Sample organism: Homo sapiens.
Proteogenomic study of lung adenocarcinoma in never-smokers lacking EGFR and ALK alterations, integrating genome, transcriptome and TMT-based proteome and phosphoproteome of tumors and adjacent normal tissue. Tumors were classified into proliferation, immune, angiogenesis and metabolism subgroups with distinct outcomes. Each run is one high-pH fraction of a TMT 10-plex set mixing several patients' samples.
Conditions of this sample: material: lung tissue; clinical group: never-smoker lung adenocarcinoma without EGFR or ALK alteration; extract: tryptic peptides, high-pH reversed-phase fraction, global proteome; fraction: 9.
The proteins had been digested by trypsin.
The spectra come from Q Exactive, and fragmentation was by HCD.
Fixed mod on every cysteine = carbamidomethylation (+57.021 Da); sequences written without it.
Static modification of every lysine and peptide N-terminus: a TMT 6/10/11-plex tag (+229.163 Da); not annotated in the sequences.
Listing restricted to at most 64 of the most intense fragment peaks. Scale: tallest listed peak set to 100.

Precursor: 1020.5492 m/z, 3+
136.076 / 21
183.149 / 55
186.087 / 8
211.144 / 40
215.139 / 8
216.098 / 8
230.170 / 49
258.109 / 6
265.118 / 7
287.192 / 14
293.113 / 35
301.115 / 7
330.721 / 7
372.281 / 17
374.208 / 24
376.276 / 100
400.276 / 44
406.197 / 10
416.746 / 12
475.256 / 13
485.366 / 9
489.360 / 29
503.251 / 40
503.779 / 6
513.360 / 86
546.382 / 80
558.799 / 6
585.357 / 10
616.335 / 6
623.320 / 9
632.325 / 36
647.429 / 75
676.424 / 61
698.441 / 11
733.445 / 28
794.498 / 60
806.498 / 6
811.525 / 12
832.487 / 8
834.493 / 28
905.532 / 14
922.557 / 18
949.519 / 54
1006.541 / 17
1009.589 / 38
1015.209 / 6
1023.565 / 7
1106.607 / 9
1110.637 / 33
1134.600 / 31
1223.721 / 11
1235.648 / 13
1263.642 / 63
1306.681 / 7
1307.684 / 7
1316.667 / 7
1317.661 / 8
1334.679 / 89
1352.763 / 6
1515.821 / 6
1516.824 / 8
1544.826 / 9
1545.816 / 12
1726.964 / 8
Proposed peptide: GIIYGTDGQEAPIYELTSQFTGLK [99%]
Mods: only the fixed ones
Precursor error: -0.4 ppm
Intensity explained: 90%
Bond coverage: 22 of 23
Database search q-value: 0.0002
From protein: Caspase-8 (CASP8, Q14790)
Location: 321-344
Taxon: Homo sapiens
Precursor neutral mass: 3058.626 Da
Fragment annotation:
376.28,y1
489.36,y2
546.38,y3
647.43,y4
794.50,y5
922.56,y6
1009.59,y7
1110.64,y8
1223.72,y9
1352.76,y10
1515.82,y11
287.19,b1
400.28,b2
513.36,b3
676.42,b4
733.45,b5
834.49,b6
949.52,b7
1006.54,b8
1134.60,b9
1263.64,b10
1334.68,b11
1544.83,b13
905.53,y6-NH3
1316.67,b11-H2O
1317.66,b11-NH3
372.28,a2
485.37,a3
806.50,a6
1106.61,a9
1235.65,a10
1306.68,a11
1516.82,a13
183.15,internal PI-CO
186.09,internal GQ
211.14,internal PI
215.14,internal LT
216.10,internal SQ
258.11,internal QE
265.12,internal YE-CO
293.11,internal YE
301.12,internal DGQ
374.21,internal PIY
406.20,internal IYE
503.25,internal PIYE
616.34,internal PIYEL
136.08,imm(Y)
230.17,whole tag
1307.68,a11+i
1545.82,b13+i